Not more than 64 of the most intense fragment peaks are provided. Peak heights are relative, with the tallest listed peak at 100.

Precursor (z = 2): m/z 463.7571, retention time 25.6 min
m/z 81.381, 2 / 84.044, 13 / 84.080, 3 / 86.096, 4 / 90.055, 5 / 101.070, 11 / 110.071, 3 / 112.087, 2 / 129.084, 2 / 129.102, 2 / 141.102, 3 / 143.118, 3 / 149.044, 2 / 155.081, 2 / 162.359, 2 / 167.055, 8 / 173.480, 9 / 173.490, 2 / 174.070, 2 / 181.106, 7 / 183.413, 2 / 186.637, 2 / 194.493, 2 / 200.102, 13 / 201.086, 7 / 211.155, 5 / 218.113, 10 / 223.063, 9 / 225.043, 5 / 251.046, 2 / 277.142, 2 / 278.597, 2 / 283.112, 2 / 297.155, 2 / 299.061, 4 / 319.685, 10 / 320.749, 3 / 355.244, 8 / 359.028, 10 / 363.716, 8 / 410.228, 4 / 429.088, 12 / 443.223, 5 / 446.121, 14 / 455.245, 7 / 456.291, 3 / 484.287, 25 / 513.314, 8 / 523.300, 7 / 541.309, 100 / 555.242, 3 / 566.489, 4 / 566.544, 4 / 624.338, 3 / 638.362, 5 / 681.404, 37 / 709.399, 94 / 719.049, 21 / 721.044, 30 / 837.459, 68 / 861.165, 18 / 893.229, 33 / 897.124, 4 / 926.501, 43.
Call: RVVEGPAQA
Est. probability: 99%
PTMs: none
Formula: C39H67N13O13
Matched intensity: 66%
Bonds covered: 6 of 8
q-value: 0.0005
Protein match: Apolipoprotein L2 (APOL2, Q9BQE5)
Location: 259-267
Observed mass: 925.500 Da
Order taken from the database: R1-V3
Fragment annotation:
b5: 541.31
b7: 709.40
b8: 837.46
precursor: 926.50
a7: 681.40
b4: 484.29
y2-H2O: 200.10
imm E-H2O: 84.04
imm Q: 101.07
b6(2+): 319.69
y2: 218.11
a5: 513.31
b3: 355.24
precursor-NH3(2+): 455.25
b5-H2O: 523.30
y2-NH3: 201.09
b6: 638.36
y5: 443.22
y1: 90.06
b8-H2O(2+): 410.23
a4: 456.29
y6-NH3: 555.24
int GP: 155.08
int PAQ: 297.16
imm R-NH3: 112.09

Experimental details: The sample is from Homo sapiens. Experimental condition: run type: fraction series; strain: SK-N-MC expressing HLA-A*02:01; material: cells; health: Ewing sarcoma; treatment: untreated; extract: HLA class I peptides (bb7.2 immunoprecipitation); fraction: 9. Prep note: protease digestion skipped. Instrument used: Orbitrap Fusion.